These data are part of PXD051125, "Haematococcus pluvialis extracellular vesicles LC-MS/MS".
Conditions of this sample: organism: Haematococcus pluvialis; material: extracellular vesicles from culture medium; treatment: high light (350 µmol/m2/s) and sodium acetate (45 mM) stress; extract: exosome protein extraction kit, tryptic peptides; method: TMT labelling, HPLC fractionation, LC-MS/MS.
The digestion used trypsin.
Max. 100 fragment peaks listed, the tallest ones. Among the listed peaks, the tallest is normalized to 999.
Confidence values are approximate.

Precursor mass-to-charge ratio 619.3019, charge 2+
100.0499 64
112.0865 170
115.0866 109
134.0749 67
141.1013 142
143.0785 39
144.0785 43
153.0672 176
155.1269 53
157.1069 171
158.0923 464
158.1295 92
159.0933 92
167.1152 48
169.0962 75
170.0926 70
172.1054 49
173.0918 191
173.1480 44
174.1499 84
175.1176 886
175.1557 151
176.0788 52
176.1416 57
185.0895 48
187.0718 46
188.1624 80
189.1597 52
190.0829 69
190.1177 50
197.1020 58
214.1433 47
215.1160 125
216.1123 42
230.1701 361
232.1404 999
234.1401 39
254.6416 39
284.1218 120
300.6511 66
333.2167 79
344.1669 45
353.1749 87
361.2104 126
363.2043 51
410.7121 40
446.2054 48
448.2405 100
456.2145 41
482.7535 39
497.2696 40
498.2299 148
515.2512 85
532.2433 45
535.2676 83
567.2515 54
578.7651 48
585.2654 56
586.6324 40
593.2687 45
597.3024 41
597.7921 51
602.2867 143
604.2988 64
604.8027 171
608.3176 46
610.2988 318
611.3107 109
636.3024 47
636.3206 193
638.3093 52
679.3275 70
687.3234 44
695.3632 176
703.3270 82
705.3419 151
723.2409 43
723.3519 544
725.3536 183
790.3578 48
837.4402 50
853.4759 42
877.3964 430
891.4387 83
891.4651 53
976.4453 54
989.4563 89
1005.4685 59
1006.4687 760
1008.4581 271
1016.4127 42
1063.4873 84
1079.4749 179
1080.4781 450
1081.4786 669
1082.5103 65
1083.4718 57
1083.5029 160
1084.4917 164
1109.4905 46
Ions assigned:
175.12 → y1
232.14 → y2
515.25 → y5
602.29 → y6
703.33 → y7
790.36 → y8
877.40 → y9
361.21 → b1
448.24 → b2
535.27 → b3
636.32 → b4
723.35 → b5
891.44 → b7
1006.47 → b8
1063.49 → b9
157.11 → y1-H2O
158.09 → y1-NH3
215.12 → y2-NH3
498.23 → y5-NH3
585.27 → y6-NH3
705.34 → b5-H2O
333.22 → a1
610.30 → p-H2O(2+)
141.10 → internal-PA-CO
169.10 → internal-PA
185.09 → internal-SP
187.07 → internal-AD
284.12 → internal-PAD
112.09 → Imm-R-NH3
230.17 → whole tag
Proposed peptides:
* (+229.16)-MSSTSPADGR (99%)
Theoretical neutral mass: 1236.5971 Da
From protein: REJ domain-containing protein (HaLaN_28324, A0A6A0ABD8)
Residues: 1163-1172
Observed mass: 1236.589 Da